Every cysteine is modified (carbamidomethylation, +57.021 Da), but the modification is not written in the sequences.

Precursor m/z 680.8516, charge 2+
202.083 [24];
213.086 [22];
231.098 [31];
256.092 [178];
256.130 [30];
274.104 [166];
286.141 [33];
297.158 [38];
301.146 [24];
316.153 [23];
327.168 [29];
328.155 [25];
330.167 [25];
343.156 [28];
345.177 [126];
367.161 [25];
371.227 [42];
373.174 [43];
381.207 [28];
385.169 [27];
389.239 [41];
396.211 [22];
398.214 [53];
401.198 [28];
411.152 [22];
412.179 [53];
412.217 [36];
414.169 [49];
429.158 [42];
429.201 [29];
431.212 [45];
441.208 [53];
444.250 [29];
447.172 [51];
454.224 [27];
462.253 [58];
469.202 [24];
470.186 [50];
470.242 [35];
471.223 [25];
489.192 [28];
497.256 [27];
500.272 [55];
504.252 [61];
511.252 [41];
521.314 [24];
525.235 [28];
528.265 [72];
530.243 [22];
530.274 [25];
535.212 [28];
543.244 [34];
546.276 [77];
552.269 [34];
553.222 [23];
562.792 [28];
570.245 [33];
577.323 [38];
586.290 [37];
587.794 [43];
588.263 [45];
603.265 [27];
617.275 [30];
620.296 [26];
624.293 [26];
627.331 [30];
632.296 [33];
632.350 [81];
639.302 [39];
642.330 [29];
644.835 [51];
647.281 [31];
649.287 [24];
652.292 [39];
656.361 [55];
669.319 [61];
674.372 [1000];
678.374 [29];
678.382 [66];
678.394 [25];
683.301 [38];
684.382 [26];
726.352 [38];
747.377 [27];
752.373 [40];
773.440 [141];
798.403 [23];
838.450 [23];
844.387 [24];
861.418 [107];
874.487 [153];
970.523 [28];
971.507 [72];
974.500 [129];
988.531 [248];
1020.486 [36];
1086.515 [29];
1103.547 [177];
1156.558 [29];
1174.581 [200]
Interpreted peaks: y(3) +IEK (389.239); y(5) +ST (577.323); y(6) +P (674.372); y(7) +V (773.440); y(8) +T (874.487); y(9) +N (988.531); b(3) +GTD (274.104); b(4) +V (373.174); b(6) +NT (588.263); y(3)-18 (371.227); y(6)-18 (656.361); y(9)-18 (970.523); y(9)-17 (971.507); b(3)-18 (256.092); b(5)-18 (469.202); b(5)-17 (470.186); b(7)-18 (669.319); a(4) (345.177); PST internal (286.141); TDV internal (316.153); NTVP internal (412.217); STIE internal (431.212); PSTIE internal (528.265)
Hits: {"GTDVNTVPSTIEK": "99%"}
Modified residues: none
Formula: C57H97N15O23
Monoisotopic mass: 1359.6882 Da
Precursor mass error: +0.3 ppm
Backbone bonds with an ion: 7 of 12
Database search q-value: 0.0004

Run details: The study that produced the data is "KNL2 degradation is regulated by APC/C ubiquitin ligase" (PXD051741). Sampled organism(s): Arabidopsis thaliana. The sample: extract: IgG bead affinity purification, in-gel tryptic digest. The protease here was trypsin. These spectra were measured on maXis.